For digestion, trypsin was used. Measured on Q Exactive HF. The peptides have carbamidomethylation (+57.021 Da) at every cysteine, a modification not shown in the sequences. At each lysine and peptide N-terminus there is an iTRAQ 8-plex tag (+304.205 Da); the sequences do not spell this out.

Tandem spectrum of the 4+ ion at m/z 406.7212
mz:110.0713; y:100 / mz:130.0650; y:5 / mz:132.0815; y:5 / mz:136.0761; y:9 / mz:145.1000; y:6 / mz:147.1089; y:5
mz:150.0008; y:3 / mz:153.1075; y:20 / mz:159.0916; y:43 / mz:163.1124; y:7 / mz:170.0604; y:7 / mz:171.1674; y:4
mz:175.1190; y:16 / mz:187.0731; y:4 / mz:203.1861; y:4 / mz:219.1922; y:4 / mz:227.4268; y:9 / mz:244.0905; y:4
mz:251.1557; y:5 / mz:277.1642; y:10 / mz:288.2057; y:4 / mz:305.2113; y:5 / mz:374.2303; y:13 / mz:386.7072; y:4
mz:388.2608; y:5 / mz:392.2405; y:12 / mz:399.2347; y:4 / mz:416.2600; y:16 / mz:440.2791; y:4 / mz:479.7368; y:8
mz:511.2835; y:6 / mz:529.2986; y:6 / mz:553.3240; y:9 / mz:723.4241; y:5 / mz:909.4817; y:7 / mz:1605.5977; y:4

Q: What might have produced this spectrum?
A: SHWGEGLHQLR - near certain

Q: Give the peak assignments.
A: imm(H) at 110.0713, imm(W) at 159.0916, y1 at 175.1190, internal-GEG at 244.0905, y4^2 at 277.1642, y2 at 288.2057, cleaved tag at 305.2113, b4^2 at 386.7072, b1 at 392.2405, y3-NH3 at 399.2347, y3 at 416.2600, b6^2 at 479.7368, b2-H2O at 511.2835, b2 at 529.2986, y4 at 553.3240, y6 at 723.4241, y8 at 909.4817

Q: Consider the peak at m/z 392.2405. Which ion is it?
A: m/z 392.2405: b1, the first residue (S), charge 1+.

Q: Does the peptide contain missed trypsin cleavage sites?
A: No missed sites.